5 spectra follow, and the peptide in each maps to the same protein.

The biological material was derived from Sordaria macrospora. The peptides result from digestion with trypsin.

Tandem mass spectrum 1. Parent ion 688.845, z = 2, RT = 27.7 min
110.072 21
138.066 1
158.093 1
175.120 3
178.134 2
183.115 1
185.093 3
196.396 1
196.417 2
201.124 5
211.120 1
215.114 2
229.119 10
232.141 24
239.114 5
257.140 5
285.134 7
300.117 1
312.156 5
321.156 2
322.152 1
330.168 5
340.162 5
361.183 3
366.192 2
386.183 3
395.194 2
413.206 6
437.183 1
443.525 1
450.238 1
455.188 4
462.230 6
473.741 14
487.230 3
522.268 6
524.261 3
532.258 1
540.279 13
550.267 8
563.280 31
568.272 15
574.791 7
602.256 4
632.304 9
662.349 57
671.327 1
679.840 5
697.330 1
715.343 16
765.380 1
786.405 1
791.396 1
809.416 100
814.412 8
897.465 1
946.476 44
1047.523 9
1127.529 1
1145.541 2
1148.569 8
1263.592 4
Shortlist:
#1 IDTTHFVTTEGR 99%
Fragment matches: 809.416 y7; 662.349 y6; 946.476 y8; 563.280 y5; 232.141 y2; 110.072 immonium H; 715.343 b6; 568.272 b5; 473.741 y8++; 540.279 a5; 229.119 b2; 632.304 y11++; 1047.523 y9; 814.412 b7; 550.267 b5-H2O; 1148.569 y10; 285.134 int(HF); 574.791 y10++; 413.206 b4-H2O; 462.230 y4; 330.168 b3; 679.840 precursor-H2O++; 340.162 int(TTH); 239.114 int(TH); 312.156 b3-H2O; 201.124 a2; 257.140 int(HF-CO); 1263.592 y11; 455.188 int(DTTH); 524.261 y9++; 175.120 y1; 487.230 int(TTHF); 361.183 y3; 386.183 int(THF); 215.114 y2-NH3; 1145.541 b10; 158.093 y1-NH3; 697.330 b6-H2O; 1127.529 b10-H2O; 322.152 int(TTH-H2O); 791.396 y7-H2O; 211.120 int(TH-CO)

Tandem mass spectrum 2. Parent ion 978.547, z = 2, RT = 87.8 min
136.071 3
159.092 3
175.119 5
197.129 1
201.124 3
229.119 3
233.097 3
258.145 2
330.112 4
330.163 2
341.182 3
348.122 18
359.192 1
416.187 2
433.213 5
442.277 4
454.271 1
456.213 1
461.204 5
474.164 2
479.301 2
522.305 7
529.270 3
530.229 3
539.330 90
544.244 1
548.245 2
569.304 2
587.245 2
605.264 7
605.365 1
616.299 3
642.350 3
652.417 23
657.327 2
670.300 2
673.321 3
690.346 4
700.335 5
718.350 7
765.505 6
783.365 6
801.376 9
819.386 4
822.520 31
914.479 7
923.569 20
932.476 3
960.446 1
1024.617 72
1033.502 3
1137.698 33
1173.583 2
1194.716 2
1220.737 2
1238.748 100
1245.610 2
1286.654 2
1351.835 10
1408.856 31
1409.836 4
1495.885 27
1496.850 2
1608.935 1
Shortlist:
#1 MTDLSGITITTGILPPAVR 99%
Fragment matches: 1238.748 y12; 539.330 y5; 1024.617 y10; 1137.698 y11; 822.520 y8; 1408.856 y14; 1495.885 y15; 652.417 y6; 923.569 y9; 348.122 b3; 1351.835 y13; 801.376 b8-H2O; 605.264 b6; 522.305 y5-NH3; 718.350 b7; 765.505 y7; 175.119 y1; 461.204 b4; 433.213 a4; 700.335 b7-H2O; 330.112 b3-H2O; 442.277 y4; 690.346 a7; 819.386 b8; 201.124 int(LS); 932.476 b9; 530.229 b5-H2O; 229.119 int(DL); 233.097 b2; 258.145 int(LSG); 587.245 b6-H2O; 1173.583 b12-H2O; 1220.737 y12-H2O; 1286.654 b13-H2O; 548.245 b5; 359.192 int(SGIT)

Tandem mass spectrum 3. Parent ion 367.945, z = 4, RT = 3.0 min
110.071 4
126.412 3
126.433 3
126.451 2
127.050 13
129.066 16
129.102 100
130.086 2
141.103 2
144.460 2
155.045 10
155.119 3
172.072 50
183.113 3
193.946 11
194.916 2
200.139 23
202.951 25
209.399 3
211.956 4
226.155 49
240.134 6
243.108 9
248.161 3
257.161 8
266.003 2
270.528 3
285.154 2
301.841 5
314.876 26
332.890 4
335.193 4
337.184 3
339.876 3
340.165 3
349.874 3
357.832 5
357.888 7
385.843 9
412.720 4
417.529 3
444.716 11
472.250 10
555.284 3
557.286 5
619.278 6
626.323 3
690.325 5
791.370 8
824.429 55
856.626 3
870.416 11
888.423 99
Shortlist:
#1 AGNIPKPTAM[Oxidation]HSTK 99%
Fragment matches: 129.102 y1-H2O; 888.423 y8; 824.429 y8-CH4SO; 129.066 b2; 870.416 y8-H2O; 444.716 y8++; 472.250 y4; 243.108 b3; 791.370 y7; 619.278 y5; 690.325 y6; 557.286 y10++; 335.193 y3; 110.071 immonium H; 626.323 y6-CH4SO; 555.284 y5-CH4SO; 248.161 y2; 285.154 int(GNI); 130.086 y1-NH3

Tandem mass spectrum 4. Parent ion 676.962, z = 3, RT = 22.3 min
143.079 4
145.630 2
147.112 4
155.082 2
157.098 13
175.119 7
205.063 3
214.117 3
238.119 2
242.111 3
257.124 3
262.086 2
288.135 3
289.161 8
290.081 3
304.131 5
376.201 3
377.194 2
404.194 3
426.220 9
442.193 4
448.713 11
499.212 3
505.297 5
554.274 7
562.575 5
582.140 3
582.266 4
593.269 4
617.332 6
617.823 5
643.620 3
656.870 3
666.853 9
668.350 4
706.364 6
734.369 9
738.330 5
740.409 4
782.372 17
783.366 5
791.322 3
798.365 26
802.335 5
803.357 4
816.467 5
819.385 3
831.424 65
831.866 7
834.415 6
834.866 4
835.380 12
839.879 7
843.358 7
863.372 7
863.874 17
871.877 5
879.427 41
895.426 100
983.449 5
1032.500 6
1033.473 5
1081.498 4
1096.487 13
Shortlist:
#1 VGM[Oxidation]GPSAADMGGSPPM[Oxidation]QHNR 90%
#2 VGM[Oxidation]GPSAADM[Oxidation]GGSPPMQHNR 10%
Fragment matches (best match): 895.426 y7; 831.424 y7-CH4SO; 798.365 y6; 157.098 b2; 1096.487 y10; 426.220 y3; 734.369 y6-CH4SO; 289.161 y2; 554.274 y4; 863.372 y17++; 175.119 y1; 1032.500 y10-CH4SO; 304.131 b3; 802.335 b9; 834.866 y16++; 442.193 int(PSAAD); 242.111 int(GPS); 262.086 int(GM[Oxidation]G)

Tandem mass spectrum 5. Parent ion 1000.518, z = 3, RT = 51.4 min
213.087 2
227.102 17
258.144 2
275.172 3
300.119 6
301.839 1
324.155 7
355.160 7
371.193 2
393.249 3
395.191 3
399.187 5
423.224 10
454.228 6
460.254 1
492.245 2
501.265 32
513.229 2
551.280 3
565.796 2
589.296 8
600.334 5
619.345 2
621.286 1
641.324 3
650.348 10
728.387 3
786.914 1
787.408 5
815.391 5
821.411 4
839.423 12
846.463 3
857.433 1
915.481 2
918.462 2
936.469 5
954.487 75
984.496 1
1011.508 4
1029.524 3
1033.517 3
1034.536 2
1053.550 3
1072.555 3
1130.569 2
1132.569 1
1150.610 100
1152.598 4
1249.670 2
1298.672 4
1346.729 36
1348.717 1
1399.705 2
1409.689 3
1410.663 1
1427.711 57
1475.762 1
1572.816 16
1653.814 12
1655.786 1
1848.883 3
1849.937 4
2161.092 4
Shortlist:
#1 SPDVNKPTPPPPAEPEPVPVPEQVPEQK 99%
Fragment matches: 1150.610 y10; 954.487 y8; 1427.711 b14; 1346.729 y12; 501.265 y4; 227.102 int(EP); 1572.816 y14; 839.423 b8; 1653.814 b16; 650.348 int(PVPEQV); 423.224 int(PEPV); 589.296 int(PPPPAE); 355.160 int(PEQ); 324.155 int(PEP); 454.228 int(VPEQ); 300.119 b3; 600.334 y5; 936.469 b9; 399.187 b4; 1849.937 b18; 2161.092 y20; 1298.672 b13; 821.411 b8-H2O; 395.191 int(PPAE); 1033.517 b10; 551.280 int(PVPEQ); 1072.555 y20-NH3++; 641.324 b6; 275.172 y2; 1409.689 b14-H2O; 728.387 y6; 393.249 int(PVPV); 1053.550 y9; 1399.705 y26-NH3++; 258.144 y2-NH3; 1130.569 b11; 619.345 int(PEPVPV); 1249.670 y11; 492.245 int(PPPAE); 513.229 b5; 371.193 a4; 213.087 int(PD); 918.462 b9-H2O; 565.796 b11++; 1475.762 y13; 460.254 int(PPPPA); 621.286 int(PPAEPE); 857.433 y7; 1410.663 b14-NH3; 786.914 y14++

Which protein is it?
Chitin biosynthesis protein CHS5 (SMACR_05204, A0A8S8ZQU9).

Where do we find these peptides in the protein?
AGNIPKPTAMHSTK (117-130), MTDLSGITITTGILPPAVR (165-183), IDTTHFVTTEGR (203-214), VGMGPSAADMGGSPPMQHNR (256-275), SPDVNKPTPPPPAEPEPVPVPEQVPEQK (311-338).

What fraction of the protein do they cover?
Sequence coverage: 93/448 residues, 21%.